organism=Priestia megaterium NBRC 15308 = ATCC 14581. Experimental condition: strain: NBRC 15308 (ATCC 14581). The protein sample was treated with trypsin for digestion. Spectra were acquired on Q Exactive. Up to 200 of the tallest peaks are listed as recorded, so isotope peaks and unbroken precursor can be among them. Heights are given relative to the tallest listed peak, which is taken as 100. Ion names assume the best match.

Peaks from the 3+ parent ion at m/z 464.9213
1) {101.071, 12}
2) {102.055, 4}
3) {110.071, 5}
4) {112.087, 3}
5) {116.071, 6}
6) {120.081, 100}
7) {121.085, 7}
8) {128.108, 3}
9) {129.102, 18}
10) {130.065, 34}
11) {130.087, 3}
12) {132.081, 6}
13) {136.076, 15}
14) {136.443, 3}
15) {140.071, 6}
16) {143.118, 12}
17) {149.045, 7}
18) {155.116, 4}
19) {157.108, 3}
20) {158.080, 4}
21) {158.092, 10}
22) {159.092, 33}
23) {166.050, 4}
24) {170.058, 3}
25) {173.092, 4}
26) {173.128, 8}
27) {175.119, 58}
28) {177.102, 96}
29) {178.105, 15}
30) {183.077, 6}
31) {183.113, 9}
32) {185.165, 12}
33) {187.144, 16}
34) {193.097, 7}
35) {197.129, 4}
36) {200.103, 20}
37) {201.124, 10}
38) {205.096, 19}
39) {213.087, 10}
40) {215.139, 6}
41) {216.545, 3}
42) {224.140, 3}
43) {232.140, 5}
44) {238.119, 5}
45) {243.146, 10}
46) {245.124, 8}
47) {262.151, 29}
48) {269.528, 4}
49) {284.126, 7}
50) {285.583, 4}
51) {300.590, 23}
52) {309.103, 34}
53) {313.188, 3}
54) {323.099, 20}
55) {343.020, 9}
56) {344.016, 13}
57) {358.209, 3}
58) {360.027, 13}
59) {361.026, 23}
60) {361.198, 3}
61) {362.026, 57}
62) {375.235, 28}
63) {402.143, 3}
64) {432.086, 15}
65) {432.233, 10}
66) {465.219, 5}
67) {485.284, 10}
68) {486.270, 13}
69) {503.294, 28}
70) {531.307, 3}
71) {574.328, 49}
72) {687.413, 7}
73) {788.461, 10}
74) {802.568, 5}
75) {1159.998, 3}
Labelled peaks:
175.119: y1
262.151: y2
375.235: y3
503.294: y4
574.328: y5
687.413: y6
788.461: y7
205.096: b2
157.108: y1-H2O
158.092: y1-NH3
245.124: y2-NH3
358.209: y3-NH3
485.284: y4-H2O
486.270: y4-NH3
243.146: y4-H2O++
177.102: a2
173.092: int TA
173.128: int VT-CO
183.113: int VT-H2O
187.144: int TL-CO
197.129: int TL-H2O
200.103: int AQ
201.124: int VT
215.139: int TL
313.188: int LAQ
101.071: imm(Q)
102.055: imm(E)
112.087: imm(R-NH3)
120.081: imm(F)
121.085: imm(F) M+1
178.105: a2 M+1
Best candidate: GFETAVTLAQISR, almost certain, 99%
Mass error: +0.9 ppm; Backbone bonds with an ion: 8 of 12; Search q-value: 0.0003; Measured neutral mass: 1391.742 Da; Residues whose order the peaks leave open: G1-F2, E3-V6